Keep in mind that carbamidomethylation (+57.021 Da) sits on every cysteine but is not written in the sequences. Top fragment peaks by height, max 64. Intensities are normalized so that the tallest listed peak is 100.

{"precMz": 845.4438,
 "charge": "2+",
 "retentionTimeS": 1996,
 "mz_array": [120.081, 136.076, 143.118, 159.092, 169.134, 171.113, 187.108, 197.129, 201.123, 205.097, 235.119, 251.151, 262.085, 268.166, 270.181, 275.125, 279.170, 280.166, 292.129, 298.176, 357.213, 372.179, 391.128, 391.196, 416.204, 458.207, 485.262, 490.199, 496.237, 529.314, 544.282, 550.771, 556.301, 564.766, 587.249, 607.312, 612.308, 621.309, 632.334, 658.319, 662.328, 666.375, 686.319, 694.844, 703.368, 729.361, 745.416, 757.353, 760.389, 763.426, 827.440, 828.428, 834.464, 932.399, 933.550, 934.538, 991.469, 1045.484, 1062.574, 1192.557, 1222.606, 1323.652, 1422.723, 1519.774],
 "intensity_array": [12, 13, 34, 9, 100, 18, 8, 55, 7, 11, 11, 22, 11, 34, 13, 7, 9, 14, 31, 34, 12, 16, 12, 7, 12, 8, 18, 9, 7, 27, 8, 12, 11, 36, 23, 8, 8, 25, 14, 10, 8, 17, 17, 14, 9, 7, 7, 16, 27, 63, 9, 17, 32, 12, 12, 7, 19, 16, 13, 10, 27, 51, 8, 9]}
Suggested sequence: GLPVTCEVAPHHLFL 0.99
Formula: C78H120N20O20S
Monoisotopic mass: 1688.8708 Da
Intensity explained: 50%
Cleavages seen: 11 of 14
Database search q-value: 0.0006
Precursor neutral mass: 1688.873 Da
Peptide ends: one end was not made by the enzyme
Annotated peaks: 120.081 = imm(F), 143.118 = a2, 171.113 = b2, 268.166 = b3, 279.170 = y2, 280.166 = internal PVT-H2O, 298.176 = internal PVT, 372.179 = internal PHH, 391.128 = internal TCE, 458.207 = internal PVTC, 485.262 = internal PHHL, 490.199 = internal VTCE, 529.314 = y4, 587.249 = internal PVTCE, 632.334 = internal PHHLF, 662.328 = y11++, 666.375 = y5, 686.319 = internal PVTCEV, 729.361 = a7, 757.353 = b7, 760.389 = y13++, 763.426 = y6, 834.464 = y7, 1062.574 = y9, 1222.606 = y10, 1323.652 = y11, 1422.723 = y12, 1519.774 = y13

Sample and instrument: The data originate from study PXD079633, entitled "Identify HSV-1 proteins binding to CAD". Sample: Homo sapiens. Conditions of this sample: strain: HEK293T; material: cell lysate; genotype: overexpression of Flag-tagged CAD; treatment: HSV-1 infection. Proteins were cut into peptides with trypsin. Setup: Q Exactive, HCD.